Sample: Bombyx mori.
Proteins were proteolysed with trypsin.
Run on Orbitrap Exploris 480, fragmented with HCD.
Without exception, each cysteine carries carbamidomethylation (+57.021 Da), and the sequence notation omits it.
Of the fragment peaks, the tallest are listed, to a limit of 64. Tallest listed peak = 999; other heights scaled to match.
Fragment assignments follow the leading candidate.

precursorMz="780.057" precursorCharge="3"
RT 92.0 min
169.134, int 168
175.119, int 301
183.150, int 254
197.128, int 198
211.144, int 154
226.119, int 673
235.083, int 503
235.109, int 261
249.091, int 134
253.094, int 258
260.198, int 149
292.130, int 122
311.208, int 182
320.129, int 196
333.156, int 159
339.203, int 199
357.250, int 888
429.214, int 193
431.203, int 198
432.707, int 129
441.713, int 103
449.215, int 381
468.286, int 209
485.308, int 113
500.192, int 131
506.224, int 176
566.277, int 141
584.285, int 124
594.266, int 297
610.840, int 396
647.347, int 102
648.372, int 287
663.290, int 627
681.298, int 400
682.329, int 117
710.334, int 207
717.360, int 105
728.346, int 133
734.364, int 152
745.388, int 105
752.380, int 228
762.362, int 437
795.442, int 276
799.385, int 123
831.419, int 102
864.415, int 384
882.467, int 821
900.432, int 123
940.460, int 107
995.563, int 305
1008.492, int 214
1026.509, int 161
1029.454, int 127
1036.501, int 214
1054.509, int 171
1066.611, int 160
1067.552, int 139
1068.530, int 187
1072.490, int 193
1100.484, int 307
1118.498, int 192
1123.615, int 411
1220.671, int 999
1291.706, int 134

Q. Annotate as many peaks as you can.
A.
260.198 y(2)
357.250 y(3)
485.308 y(4)
648.372 y(5)
795.442 y(6)
882.467 y(7)
995.563 y(8)
1123.615 y(10)
1220.671 y(11)
610.840 y(11)²⁺
1291.706 y(12)
468.286 y(4)-NH3
226.119 int APG
339.203 int QPL

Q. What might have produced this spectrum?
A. MRDMPIATMAPGALSFYQPLK
Match confidence: good
Alternatives: none close